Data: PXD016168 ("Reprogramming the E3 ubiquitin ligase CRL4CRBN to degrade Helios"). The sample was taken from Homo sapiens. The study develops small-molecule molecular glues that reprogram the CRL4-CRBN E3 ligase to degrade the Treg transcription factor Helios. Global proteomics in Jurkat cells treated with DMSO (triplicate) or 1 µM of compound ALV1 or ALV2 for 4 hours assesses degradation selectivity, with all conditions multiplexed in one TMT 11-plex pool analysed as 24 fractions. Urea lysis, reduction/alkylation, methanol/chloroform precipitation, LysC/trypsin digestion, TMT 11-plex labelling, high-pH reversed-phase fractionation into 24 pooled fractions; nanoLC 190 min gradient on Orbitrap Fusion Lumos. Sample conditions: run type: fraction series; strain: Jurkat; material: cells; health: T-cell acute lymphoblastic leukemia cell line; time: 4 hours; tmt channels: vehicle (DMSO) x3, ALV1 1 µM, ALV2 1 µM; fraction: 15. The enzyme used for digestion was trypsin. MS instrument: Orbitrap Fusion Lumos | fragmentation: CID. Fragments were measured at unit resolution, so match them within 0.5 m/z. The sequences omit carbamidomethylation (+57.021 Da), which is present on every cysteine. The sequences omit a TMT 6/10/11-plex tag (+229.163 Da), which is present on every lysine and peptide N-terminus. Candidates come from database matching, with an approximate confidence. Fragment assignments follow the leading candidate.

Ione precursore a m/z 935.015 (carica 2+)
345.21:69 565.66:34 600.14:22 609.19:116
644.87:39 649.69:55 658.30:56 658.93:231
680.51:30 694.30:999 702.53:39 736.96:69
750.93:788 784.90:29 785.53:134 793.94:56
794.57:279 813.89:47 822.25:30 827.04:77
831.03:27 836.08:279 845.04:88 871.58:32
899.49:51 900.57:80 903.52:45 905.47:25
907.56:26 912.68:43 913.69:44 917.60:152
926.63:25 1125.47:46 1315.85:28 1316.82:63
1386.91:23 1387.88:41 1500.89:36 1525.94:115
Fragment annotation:
* 900.57 = y8
* 345.21 = b1
* 702.53 = b2
* 912.68 = b4
* 609.19 = b7++
* 1315.85 = b8
* 1386.91 = b9
* 694.30 = b9++
* 750.93 = b10++
Peptide matches:
* DKPIGCSVAISTY [0.99]
Chemical formula: C77[13C]8H139N17[15N]2O25S; Monoisotopic mass: 1868.0119 Da; Explained intensity: 49%; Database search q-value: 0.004; From protein: General transcription and DNA repair factor IIH helicase/translocase subunit XPB (ERCC3, P19447); Organism: Homo sapiens; Termini: one end was not made by the enzyme; Residues the ladder does not order: P3-I4, C6-S7, S11-Y13